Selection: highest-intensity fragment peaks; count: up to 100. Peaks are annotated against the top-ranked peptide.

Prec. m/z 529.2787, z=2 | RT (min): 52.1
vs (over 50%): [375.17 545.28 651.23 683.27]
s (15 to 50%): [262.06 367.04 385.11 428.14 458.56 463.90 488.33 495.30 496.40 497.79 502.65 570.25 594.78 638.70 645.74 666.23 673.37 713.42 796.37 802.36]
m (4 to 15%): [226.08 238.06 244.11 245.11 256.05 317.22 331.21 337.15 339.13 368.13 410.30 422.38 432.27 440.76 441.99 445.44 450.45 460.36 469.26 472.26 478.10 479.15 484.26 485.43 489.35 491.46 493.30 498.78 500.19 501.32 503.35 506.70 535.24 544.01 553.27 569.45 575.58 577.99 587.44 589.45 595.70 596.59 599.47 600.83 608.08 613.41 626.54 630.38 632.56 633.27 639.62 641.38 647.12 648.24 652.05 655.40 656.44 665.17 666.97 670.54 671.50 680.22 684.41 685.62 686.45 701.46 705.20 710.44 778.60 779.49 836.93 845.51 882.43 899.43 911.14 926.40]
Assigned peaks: b2-H2O (238.06); y2-H2O (244.11); b2 (256.05); y2 (262.06); y6++ (337.15); b3-H2O (367.04); y3 (375.17); b3 (385.11); y4 (488.33); y4 isotope (489.35); y5 (545.28); b5 (570.25); b6-NH3 (666.23); y6 (673.37); b6 (683.27); b6 isotope (684.41); b7 (796.37); y7 (802.36); y8-NH3 (899.43)
Best hit: (+27.99)-LNEQGLLDK
Assignment confidence: 90%
Modified residues: formylation on the N-terminus
Theoretical neutral mass: 1056.5451 Da
Error: -2.2 ppm
Intensity explained: 40%
Cleavages seen: 6 of 8
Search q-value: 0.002

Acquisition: The study covers Mus musculus and Rattus norvegicus. Cleaved with trypsin. Precursor fragmentation: CID. MS2 resolution: low (0.5 m/z tolerance).